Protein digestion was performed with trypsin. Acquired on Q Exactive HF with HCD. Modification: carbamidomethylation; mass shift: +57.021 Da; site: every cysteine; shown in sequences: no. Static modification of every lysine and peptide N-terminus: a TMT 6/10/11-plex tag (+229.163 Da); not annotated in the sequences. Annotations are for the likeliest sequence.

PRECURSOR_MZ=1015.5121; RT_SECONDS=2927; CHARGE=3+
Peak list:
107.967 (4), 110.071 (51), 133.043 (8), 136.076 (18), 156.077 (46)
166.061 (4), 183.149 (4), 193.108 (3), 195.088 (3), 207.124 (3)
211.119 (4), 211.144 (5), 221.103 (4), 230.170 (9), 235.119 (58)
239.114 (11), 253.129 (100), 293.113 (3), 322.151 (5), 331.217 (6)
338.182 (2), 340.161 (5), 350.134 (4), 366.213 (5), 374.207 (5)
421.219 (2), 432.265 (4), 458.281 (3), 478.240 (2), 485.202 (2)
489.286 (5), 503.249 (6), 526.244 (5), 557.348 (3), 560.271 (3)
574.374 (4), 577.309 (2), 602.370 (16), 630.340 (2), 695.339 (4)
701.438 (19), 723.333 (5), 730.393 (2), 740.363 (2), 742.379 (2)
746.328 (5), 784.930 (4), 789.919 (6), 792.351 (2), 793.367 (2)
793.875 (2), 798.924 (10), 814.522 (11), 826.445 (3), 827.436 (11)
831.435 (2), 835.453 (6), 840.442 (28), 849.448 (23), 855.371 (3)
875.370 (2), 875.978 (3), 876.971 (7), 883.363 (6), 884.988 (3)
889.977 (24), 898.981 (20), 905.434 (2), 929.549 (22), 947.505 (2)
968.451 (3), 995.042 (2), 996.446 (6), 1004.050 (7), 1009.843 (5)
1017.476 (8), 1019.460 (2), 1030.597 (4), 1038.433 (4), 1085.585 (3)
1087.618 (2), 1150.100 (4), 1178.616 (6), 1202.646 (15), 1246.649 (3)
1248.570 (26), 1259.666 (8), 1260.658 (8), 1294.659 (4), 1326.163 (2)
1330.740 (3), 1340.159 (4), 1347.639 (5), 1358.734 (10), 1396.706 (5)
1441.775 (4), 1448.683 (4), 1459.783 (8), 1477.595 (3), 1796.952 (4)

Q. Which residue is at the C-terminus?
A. H (histidine).

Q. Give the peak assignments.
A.
| m/z | ion |
|---|---|
| 110.071 | Imm-H |
| 133.043 | Imm-C(cam) |
| 136.076 | Imm-Y |
| 156.077 | y1+ |
| 183.149 | int. PI-CO |
| 211.119 | int. TH-CO |
| 211.144 | int. PI |
| 221.103 | int. TH-H2O |
| 230.170 | cleaved tag |
| 235.119 | y2-H2O+ |
| 239.114 | int. TH |
| 253.129 | y2+ |
| 293.113 | int. YE |
| 322.151 | int. THT-H2O |
| 331.217 | b1+ |
| 338.182 | int. VTH |
| 340.161 | int. THT |
| 350.134 | int. YEG |
| 366.213 | y3+ |
| 374.207 | int. PIY |
| 432.265 | b2+ |
| 489.286 | b3+ |
| 503.249 | int. PIYE |
| 526.244 | y4+ |
| 560.271 | int. PIYEG |
| 574.374 | a4+ |
| 602.370 | b4+ |
| 701.438 | b5+ |
| 723.333 | int. PIYEGY |
| 746.328 | y6+ |
| 789.919 | b14-H2O++ |
| 798.924 | b14++ |
| 814.522 | b6+ |
| 840.442 | b15-H2O++ |
| 849.448 | b15++ |
| 875.370 | y7+ |
| 889.977 | b16-H2O++ |
| 898.981 | b16++ |
| 929.549 | b7+ |
| 947.505 | b17++ |
| 995.042 | b18-H2O++ |
| 1004.050 | b18++ |
| 1009.843 | p-NH3+++ |
| 1030.597 | b8+ |
| 1038.433 | y8+ |
| 1085.585 | b19++ |
| 1087.618 | b9+ |
| 1150.100 | b20++ |
| 1178.616 | b21++ |
| 1202.646 | b10+ |
| 1248.570 | y10+ |
| 1259.666 | b11+ |
| 1330.740 | a12+ |
| 1340.159 | b23++ |
| 1347.639 | y11+ |
| 1358.734 | b12+ |
| 1396.706 | b24++ |
| 1441.775 | b13-H2O+ |
| 1448.683 | y12+ |
| 1459.783 | b13+ |
| 1796.952 | b16+ |

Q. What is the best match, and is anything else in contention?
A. TTGIVLDTGDGVTHTVPIYEGYCLPH, near certain

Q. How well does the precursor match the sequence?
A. The calculated m/z comes out at 1015.5127, for an error of -0.6 ppm.

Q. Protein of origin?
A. Skeletal muscle actin 1 (ActSK1, A0A0B5J9E4), residues 149 to 174.

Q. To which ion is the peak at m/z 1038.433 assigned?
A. Ion y8+ is the peak at m/z 1038.433: the last 8 residues (YEGYCLPH), charge 1+.

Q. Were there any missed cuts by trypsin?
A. Missed cleavages: none.